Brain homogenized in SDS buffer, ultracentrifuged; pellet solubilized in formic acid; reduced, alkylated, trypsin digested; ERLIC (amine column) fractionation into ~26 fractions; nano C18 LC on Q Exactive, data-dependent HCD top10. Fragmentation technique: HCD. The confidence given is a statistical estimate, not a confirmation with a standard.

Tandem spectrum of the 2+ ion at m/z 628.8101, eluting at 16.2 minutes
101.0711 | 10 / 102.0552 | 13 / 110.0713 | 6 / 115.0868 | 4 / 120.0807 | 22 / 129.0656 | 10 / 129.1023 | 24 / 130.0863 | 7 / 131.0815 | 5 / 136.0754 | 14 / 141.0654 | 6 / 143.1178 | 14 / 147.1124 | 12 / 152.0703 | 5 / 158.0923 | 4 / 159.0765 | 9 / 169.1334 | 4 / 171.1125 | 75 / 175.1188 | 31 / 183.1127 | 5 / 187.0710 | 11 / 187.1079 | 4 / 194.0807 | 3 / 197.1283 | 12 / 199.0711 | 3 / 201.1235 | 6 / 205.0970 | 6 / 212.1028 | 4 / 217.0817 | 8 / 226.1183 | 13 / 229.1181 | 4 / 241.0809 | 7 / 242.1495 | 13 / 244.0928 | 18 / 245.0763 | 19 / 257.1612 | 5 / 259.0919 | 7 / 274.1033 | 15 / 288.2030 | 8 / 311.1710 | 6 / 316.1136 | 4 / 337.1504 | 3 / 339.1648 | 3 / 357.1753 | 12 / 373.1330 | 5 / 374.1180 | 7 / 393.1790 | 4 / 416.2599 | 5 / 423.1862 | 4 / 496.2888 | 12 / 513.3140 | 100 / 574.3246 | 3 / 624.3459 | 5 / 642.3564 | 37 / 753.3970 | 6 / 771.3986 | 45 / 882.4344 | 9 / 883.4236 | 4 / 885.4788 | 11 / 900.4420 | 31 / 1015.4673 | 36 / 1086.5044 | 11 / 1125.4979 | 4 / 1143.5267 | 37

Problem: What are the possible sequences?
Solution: LGADEEEPQLR
Confidence: 0.99

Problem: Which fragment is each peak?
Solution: 101.0711 = Imm-Q; 102.0552 = Imm-E; 129.0656 = internal GA; 143.1178 = a(2); 158.0923 = y(1)-17; 159.0765 = internal AD-28; 171.1125 = b(2); 175.1188 = y(1); 187.0710 = internal AD; 217.0817 = internal DE-28; 226.1183 = internal PQ; 241.0809 = internal EE-18; 242.1495 = b(3); 244.0928 = internal GAD; 245.0763 = internal DE; 259.0919 = internal EE; 288.2030 = y(2); 316.1136 = internal ADE; 339.1648 = b(4)-18; 357.1753 = b(4); 373.1330 = internal GADE; 374.1180 = internal DEE; 416.2599 = y(3); 496.2888 = y(4)-17; 513.3140 = y(4); 624.3459 = y(5)-18; 642.3564 = y(5); 771.3986 = y(6); 882.4344 = y(7)-18; 900.4420 = y(7); 1015.4673 = y(8); 1086.5044 = y(9); 1143.5267 = y(10)

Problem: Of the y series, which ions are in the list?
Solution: y1, y2, y3, y4, y5, y6, y7, y8, y9 and y10.

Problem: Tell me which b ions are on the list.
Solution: b2, b3 and b4.